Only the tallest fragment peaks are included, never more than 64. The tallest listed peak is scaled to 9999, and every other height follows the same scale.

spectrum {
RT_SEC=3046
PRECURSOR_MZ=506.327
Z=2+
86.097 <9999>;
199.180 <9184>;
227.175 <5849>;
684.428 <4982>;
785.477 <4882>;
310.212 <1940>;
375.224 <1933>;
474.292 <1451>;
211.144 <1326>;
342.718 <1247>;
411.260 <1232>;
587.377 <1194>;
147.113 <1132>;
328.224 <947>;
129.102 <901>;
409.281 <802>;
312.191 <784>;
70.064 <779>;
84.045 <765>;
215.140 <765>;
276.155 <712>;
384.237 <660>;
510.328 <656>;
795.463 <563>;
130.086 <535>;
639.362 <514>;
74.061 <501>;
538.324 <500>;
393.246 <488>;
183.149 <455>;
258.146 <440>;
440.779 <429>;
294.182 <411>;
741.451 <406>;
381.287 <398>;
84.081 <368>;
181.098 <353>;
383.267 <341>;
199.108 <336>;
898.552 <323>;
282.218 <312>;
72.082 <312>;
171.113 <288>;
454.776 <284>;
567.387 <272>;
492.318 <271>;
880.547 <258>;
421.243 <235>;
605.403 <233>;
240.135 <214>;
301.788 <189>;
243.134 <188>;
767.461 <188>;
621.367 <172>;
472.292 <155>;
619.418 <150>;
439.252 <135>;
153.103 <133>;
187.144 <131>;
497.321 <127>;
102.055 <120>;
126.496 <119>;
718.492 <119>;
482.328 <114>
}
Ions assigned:
m/z 70.064: immonium P
m/z 72.082: immonium V
m/z 74.061: immonium T
m/z 84.045: immonium E-H2O
m/z 84.081: immonium K-NH3
m/z 86.097: immonium L/I
m/z 102.055: immonium E
m/z 129.102: y1-H2O
m/z 130.086: y1-NH3
m/z 147.113: y1
m/z 171.113: internal TP-CO
m/z 181.098: internal TP-H2O
m/z 183.149: internal PL-CO
m/z 187.144: internal LT-CO
m/z 199.108: internal TP
m/z 199.180: a2
m/z 211.144: internal PL
m/z 215.140: internal LT
m/z 227.175: b2
m/z 258.146: y2-H2O
m/z 276.155: y2
m/z 294.182: internal LTP-H2O
m/z 310.212: b3-H2O
m/z 312.191: internal LTP
m/z 328.224: b3
m/z 342.718: y6++
m/z 375.224: y3
m/z 384.237: y7-H2O++
m/z 393.246: y7++
m/z 409.281: internal PLVV
m/z 411.260: internal TPLV
m/z 440.779: y8-H2O++
m/z 474.292: y4
m/z 497.321: prec-H2O++
m/z 538.324: internal PLVVE
m/z 587.377: y5
m/z 619.418: b6-H2O
m/z 684.428: y6
m/z 718.492: b7-H2O
m/z 767.461: y7-H2O
m/z 785.477: y7
m/z 880.547: y8-H2O
Sequence: LLTPLVVEK
Conf.: 99%
PTMs: none
Calculated monoisotopic mass: 1010.6376 Da
Bond coverage: 7 of 8
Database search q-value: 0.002
Species: Sordaria macrospora
Observed mass: 1010.639 Da
Specificity: one end was not made by the enzyme

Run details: The sample originates from Sordaria macrospora. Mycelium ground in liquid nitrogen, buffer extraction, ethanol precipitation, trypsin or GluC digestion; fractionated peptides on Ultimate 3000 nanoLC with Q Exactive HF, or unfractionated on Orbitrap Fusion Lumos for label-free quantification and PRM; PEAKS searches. The digest was prepared with trypsin.